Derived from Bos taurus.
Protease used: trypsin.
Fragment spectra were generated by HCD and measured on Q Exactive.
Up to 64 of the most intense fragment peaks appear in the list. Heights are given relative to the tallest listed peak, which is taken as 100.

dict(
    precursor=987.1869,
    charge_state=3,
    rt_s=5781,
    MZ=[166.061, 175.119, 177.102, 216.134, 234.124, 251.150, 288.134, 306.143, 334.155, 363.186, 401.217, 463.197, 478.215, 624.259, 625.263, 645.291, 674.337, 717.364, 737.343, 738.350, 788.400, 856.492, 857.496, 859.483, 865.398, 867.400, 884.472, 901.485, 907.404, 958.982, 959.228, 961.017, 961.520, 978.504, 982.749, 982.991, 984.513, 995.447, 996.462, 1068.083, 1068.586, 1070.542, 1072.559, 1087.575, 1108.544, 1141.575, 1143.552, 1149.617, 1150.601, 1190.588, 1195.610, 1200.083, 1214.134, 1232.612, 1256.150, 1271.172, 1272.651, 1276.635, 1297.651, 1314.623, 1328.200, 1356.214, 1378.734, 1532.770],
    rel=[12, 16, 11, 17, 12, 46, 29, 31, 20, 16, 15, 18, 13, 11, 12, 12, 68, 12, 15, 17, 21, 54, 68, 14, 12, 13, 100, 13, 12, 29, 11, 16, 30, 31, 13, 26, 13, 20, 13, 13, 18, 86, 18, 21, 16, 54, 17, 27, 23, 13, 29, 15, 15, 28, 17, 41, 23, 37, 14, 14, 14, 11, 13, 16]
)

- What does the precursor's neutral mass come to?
  Using (m/z − 1.00728) × 3, the mass is 2958.539 Da.

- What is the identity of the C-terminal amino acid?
  K (lysine).

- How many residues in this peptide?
  The peptide is 28 residues long.

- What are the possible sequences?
  GFTINEYTIRPLGVTGVAGEPLPVDSEK
Match probability: 99%

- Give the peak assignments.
  y3 +SEK (363.186), y4 +D (478.215), y6 +PV (674.337), y8 +PL (884.472), y10 +GE (1070.542), y11 +A (1141.575), y13 +GV (1297.651), y19++ (961.017), y21++ +TI (1068.083), y22++ +Y (1149.617), y23++ +E (1214.134), y24++ +N (1271.172), b3 +GFT (306.143), b10 (1195.610), b3-H2O (288.134), b4-H2O (401.217), b6-NH3 (645.291), b17-NH3++ (901.485), a2 (177.102), y19++ isotope (961.520), y21++ isotope (1068.586)
Apparently also in the isolation window: LHDEEIQELQAQIQEQHVQIDMDVSKPDLTAALR, 4+, precursor 986.00. Ions: y1 (175.119), b2 (251.150), b5 (624.259), b6 (737.343), y8 (856.492), b7 (865.398)